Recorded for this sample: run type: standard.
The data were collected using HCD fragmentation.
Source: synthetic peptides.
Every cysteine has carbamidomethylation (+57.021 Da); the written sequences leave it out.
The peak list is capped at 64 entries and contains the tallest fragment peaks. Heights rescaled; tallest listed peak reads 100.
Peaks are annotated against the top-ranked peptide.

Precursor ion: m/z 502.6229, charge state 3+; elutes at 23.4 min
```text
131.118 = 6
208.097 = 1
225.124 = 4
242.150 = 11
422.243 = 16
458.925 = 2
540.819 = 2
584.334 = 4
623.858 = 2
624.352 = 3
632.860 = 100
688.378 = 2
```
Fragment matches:
540.819 y10(2+)
584.334 y11(2+) +S
632.860 y12(2+) +P
422.243 y12(3+)
242.150 b2 +LQ
623.858 y12-H2O(2+)
624.352 y12-NH3(2+)
688.378 y13-NH3(2+)
225.124 b2-NH3
Best candidate: LQPSGQLVSPRPAR, probability 60%; another sequence or form, probability 40%